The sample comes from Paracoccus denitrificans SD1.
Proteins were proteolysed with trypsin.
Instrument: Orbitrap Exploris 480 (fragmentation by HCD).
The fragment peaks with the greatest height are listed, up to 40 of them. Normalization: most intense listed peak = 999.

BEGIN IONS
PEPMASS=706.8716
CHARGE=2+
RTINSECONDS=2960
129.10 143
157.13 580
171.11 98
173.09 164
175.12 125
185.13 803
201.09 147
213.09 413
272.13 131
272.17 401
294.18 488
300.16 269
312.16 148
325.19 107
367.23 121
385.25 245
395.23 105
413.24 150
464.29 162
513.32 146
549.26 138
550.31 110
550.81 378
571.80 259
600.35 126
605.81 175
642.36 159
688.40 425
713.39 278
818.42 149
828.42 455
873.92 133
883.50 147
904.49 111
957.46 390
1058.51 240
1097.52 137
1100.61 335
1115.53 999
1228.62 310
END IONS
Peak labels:
a2 157.13
internal LG 171.11
internal AE-CO 173.09
y1 175.12
b2 185.13
internal AE 201.09
y2 272.17
y4 513.32
y10-H2O^2+ 549.26
y11-H2O^2+ 605.81
y5 642.36
y6 713.39
y7 828.42
y8 957.46
y9 1058.51
y10-H2O 1097.52
y10 1115.53
y11 1228.62
Likeliest peptide: ALLGTEDAEQLPR (firm)
Modifications: none | Molecular formula: C60H101N17O22 | Calculated mass: 1411.7307 Da | Precursor error: -1.5 ppm | Source protein: Mammalian cell entry related domain protein (Pden_2692, A1B5I5) | Residues: 567-579 | Organism: Paracoccus denitrificans | Observed mass: 1411.729 Da